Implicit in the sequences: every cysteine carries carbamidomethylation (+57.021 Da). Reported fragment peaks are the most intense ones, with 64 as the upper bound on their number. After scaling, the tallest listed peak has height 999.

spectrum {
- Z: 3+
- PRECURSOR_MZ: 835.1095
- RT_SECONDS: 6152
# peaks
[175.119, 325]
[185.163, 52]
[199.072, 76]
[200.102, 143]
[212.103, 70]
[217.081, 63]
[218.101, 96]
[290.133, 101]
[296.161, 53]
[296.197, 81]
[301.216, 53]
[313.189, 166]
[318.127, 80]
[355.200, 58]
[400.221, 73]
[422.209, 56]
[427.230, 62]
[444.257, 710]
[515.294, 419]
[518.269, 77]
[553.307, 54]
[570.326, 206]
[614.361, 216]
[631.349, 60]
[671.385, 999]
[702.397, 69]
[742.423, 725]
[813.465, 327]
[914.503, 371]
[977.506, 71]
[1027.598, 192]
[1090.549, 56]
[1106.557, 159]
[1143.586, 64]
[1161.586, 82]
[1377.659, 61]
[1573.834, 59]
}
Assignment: QALSGIFGSSAAASEVLTAAGVAPTAR
Probability correct: 99%
Other possibilities: none close
PTMs: none
Molecular formula: C108H179N31O37
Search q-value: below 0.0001
Measured neutral mass: 2502.307 Da
Order not shown by the fragments: Q1-A2, G5-I6, F7-A12, S14-E15, P24-A26
Interpreted peaks:
y1	175.119
y4	444.257
y5	515.294
y6	614.361
y7	671.385
y8	742.423
y9	813.465
y10	914.503
y11	1027.598
b2	200.102
b3	313.189
b4	400.221
b6	570.326
b12	1090.549
b13	1161.586
b15	1377.659
y4-NH3	427.230
b3-NH3	296.161
b6-NH3	553.307
b13-H2O	1143.586
int SE-H2O	199.072
int SE	217.081

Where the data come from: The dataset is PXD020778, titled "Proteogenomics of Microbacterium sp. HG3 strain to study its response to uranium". The analysed material came from Microbacterium sp. The sample: strain: HG3. Proteolytic enzyme: trypsin. Recorded on Q Exactive HF.